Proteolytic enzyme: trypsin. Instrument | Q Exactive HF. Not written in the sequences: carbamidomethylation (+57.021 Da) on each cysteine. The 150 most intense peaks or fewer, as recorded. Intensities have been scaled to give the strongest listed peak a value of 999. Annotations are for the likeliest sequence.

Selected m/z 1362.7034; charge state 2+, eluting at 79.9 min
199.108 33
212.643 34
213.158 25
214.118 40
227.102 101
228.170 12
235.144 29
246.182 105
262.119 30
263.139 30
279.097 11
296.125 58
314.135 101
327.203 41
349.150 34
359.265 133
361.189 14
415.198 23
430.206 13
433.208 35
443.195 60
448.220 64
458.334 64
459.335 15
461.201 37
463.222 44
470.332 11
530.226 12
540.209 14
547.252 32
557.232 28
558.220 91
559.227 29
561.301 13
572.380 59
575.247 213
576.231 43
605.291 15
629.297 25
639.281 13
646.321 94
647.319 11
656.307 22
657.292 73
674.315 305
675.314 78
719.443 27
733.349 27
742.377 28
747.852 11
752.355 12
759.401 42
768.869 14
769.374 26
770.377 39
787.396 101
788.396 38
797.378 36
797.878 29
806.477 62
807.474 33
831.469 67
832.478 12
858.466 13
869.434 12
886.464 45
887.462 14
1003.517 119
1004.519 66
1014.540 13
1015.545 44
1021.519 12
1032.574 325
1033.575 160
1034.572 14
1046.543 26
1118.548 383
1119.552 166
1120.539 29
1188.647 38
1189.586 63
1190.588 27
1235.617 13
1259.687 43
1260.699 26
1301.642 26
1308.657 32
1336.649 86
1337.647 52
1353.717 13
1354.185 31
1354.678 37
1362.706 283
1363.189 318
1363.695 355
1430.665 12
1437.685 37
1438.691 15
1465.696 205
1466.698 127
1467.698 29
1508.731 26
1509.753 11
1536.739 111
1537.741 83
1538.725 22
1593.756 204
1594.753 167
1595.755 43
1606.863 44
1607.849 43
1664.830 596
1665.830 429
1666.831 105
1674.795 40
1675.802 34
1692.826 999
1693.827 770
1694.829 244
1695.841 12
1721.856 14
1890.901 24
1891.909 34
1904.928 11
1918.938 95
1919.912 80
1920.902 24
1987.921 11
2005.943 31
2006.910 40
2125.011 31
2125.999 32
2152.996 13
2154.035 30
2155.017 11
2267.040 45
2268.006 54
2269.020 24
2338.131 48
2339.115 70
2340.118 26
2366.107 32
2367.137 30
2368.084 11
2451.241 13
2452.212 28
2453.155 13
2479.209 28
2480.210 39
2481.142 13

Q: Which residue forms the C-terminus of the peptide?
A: K, that is, lysine.

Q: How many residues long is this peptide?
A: Residues: 25.

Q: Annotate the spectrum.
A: y2 at 246.18, y3 at 359.27, y4 at 458.33, y5 at 572.38, y6 at 719.44, y7 at 806.48, y9 at 1032.57, y11 at 1188.65, y12 at 1259.69, y15 at 1606.86, y16 at 1721.86, b2 at 263.14, b4 at 463.22, b7 at 831.47, b9 at 1003.52, b10 at 1118.55, b11 at 1189.59, b12 at 1336.65, b13 at 1465.70, b13^2+ at 733.35, b14 at 1536.74, b14^2+ at 768.87, b15 at 1593.76, b15^2+ at 797.38, b16 at 1692.83, b18 at 1918.94, b19 at 2005.94, b20 at 2153.00, b21 at 2267.04, b22 at 2366.11, b23 at 2479.21, y2-18 at 228.17, y9-17 at 1015.55, y14-18^2+ at 759.40, b16-18 at 1674.80, b19-18 at 1987.92, a2 at 235.14, a12 at 1308.66, a14 at 1508.73, a16 at 1664.83, a20 at 2125.01, a22 at 2338.13, parent-17^2+ at 1354.19, PE-28 internal at 199.11, IV internal at 213.16, NV internal at 214.12, PE internal at 227.10, FN internal at 262.12, PES-18 internal at 296.13, PES internal at 314.14, NVL internal at 327.20, SFN internal at 349.15, FNV internal at 361.19, SFNV internal at 448.22, PESF internal at 461.20, PESFN internal at 575.25, PESFNV internal at 674.32, y4 13C at 459.34, PESFNV internal 13C at 675.31, b15^2+ 13C at 797.88, y7 13C at 807.47, b7 13C at 832.48, b9 13C at 1004.52, y9 13C at 1033.58, y9 13C2 at 1034.57, b10 13C at 1119.55, b11 13C at 1190.59, y12 13C at 1260.70, b12 13C at 1337.65, parent-17^2+ 13C at 1354.68, b13 13C at 1466.70, b13 13C2 at 1467.70, b14 13C at 1537.74, b15 13C at 1594.75, b15 13C2 at 1595.76, a16 13C at 1665.83, a16 13C2 at 1666.83, b16-18 13C at 1675.80, b16 13C at 1693.83, b16 13C2 at 1694.83, b16 13C3 at 1695.84, a20 13C at 2126.00, a22 13C at 2339.12, a22 13C2 at 2340.12, b23 13C at 2480.21

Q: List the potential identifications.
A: VYEAIVRGDDAFEAGVPESFNVLVK 0.99